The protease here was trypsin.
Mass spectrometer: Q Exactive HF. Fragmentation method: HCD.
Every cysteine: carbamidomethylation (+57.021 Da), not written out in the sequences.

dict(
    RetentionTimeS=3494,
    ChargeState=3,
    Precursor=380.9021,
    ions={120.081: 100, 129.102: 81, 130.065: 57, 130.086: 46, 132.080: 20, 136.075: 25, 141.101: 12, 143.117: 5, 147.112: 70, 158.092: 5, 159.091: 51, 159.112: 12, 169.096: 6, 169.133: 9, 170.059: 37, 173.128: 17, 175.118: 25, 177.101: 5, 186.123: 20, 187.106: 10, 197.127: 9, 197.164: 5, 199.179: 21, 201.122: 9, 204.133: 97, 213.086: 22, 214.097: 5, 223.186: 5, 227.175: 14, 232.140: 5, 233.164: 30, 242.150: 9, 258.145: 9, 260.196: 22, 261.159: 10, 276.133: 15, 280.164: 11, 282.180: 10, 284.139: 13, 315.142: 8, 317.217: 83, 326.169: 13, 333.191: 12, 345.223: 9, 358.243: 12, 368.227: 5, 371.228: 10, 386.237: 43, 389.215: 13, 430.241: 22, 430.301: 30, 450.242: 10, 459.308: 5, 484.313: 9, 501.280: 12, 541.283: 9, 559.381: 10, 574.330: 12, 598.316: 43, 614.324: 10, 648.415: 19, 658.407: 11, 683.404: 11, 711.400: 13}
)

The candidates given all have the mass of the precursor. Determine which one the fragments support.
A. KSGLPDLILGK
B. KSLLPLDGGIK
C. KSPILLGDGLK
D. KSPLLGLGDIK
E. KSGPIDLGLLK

Option A: KSGLPDLILGK. Matched ions (b and y): 10 for A, 4 for B, 4 for C, 2 for D and 7 for E.

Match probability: 0.99
Ions assigned:
- y1-H2O+, 129.102
- y1-NH3+, 130.086
- y1+, 147.112
- y3++, 159.112
- y2-H2O+, 186.123
- y2-NH3+, 187.106
- y2+, 204.133
- b5++, 242.150
- int SGL, 258.145
- y3+, 317.217
- int LPD, 326.169
- a4+, 358.243
- b4-H2O+, 368.227
- b4+, 386.237
- y4+, 430.301
- b6+, 598.316
- y6+, 658.407
- a7+, 683.404
- b7+, 711.400